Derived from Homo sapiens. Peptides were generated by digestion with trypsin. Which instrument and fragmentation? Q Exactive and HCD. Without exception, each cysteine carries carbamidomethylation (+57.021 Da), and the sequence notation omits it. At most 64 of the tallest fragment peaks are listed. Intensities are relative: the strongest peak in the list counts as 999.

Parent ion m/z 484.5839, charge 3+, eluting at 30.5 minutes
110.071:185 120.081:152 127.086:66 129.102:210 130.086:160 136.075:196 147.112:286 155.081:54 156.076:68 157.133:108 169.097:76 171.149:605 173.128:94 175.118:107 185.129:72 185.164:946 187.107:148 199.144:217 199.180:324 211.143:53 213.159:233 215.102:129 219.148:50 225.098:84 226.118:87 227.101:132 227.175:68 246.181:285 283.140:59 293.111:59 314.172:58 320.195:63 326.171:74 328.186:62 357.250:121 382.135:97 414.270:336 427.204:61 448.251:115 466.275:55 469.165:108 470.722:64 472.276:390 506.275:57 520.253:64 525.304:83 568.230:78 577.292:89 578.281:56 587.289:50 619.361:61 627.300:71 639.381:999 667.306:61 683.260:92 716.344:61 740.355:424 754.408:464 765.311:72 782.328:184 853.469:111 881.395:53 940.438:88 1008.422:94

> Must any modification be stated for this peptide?
No, there is none to report.

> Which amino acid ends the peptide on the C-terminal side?
K = lysine.

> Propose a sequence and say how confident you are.
VVVDVSHEDPEVK (firm)

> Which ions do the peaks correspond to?
110.071 [H immonium], 129.102 [y1-H2O], 130.086 [y1-NH3], 147.112 [y1], 171.149 [a2], 199.144 [b2], 246.181 [y2], 314.172 [internal VVD], 326.171 [internal PEV], 382.135 [internal HED], 427.204 [y7^2], 469.165 [internal SHED], 470.722 [y8^2], 472.276 [y4], 520.253 [y9^2], 627.300 [y11^2], 716.344 [y6], 940.438 [y8]

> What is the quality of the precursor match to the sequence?
Computed m/z 484.5841, giving -0.3 ppm error.